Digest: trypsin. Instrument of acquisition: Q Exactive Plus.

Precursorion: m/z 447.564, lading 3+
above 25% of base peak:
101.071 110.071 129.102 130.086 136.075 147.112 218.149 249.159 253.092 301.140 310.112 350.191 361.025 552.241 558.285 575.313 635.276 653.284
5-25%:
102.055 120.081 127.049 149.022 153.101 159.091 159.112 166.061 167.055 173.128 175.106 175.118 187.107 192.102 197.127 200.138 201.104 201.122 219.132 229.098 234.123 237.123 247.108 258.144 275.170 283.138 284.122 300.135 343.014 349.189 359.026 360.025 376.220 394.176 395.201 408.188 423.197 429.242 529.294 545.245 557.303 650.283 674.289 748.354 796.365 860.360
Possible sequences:
- N[+0.9840]HGLETLQATQK (confidence 98%)
Molecular formula: C56H93N17O21
Calculated mass: 1339.6732 Da
Intensity explained: 46%
Order not shown by the fragments: N1-H2, Q8-A9
Peaks accounted for:
129.102: y(1)-H2O
110.071: imm H
635.276: b(6)-H2O
147.112: y(1)
558.285: y(5)-NH3
653.284: b(6)
130.086: y(1)-NH3
253.092: b(2)
101.071: imm Q
552.241: b(5)
575.313: y(5)
310.112: b(3)
423.197: b(4)
258.144: y(2)-NH3
557.303: y(5)-H2O
429.242: y(4)-H2O
376.220: y(3)
102.055: imm E
275.170: y(2)
127.049: b(2)(2+)
395.201: a(4)
748.354: b(7)-H2O